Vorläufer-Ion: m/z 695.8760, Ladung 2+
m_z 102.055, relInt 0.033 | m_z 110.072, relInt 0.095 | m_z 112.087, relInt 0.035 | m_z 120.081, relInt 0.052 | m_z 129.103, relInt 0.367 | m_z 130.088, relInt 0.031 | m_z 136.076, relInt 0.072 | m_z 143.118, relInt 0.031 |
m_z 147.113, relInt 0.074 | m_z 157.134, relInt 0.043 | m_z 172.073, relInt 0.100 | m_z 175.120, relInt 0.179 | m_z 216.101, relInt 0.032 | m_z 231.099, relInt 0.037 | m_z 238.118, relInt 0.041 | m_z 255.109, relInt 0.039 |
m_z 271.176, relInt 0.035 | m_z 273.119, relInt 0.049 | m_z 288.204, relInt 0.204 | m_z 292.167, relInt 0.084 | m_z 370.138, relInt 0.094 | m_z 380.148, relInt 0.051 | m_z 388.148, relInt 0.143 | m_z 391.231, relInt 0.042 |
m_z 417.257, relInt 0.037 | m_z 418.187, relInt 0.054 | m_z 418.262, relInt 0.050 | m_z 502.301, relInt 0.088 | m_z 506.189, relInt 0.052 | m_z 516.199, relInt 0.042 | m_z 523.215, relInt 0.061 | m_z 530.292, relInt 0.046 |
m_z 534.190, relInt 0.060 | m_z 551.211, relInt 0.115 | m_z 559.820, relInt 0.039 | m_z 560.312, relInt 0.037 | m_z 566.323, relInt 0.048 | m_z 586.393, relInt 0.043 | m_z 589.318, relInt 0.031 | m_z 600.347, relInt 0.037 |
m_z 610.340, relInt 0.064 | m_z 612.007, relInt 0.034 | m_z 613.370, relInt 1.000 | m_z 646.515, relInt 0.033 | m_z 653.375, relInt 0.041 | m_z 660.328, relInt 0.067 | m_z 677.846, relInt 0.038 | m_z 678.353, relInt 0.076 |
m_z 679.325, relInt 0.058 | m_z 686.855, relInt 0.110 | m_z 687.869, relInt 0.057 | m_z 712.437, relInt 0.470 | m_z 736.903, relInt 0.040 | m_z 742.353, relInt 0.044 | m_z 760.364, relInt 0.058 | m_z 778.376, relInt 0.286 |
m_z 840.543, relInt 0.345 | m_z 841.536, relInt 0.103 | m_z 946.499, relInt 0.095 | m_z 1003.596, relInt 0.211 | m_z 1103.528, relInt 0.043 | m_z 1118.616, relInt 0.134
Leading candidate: GNTDYKVPVEIR (99%)
Modified residues: none
Molecular formula: C61H99N17O20
Theoretical neutral mass: 1389.7252 Da
Bonds covered: 8 of 11
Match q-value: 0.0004
Residues the ladder does not order: G1-N2, P8-E10
Peaks accounted for:
102.055,E immonium
112.087,R-NH3 immonium
136.076,Y immonium
172.073,b2
175.120,y1
255.109,b3-H2O
271.176,y2-NH3
273.119,b3
288.204,y2
292.167,internal YK
370.138,b4-H2O
380.148,internal TDY
388.148,b4
502.301,y8²⁺
523.215,a5
534.190,b5-NH3
551.211,b5
559.820,y9²⁺
610.340,y10²⁺
613.370,y5
712.437,y6
760.364,b7-H2O
778.376,b7
840.543,y7
1003.596,y8
1103.528,b10
1118.616,y9

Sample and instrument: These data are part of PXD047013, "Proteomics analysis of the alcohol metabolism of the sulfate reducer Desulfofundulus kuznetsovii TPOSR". Organism of origin: Desulfofundulus sp. TPOSR. The sample: strain: TPOSR (DSM 110707); genome: GCF_011393055.1; material: cells; treatment: methanol (20 mM) as electron donor; time: mid-exponential phase. Cleaved with trypsin. Spectra from Orbitrap Exploris 480, fragmentation method HCD.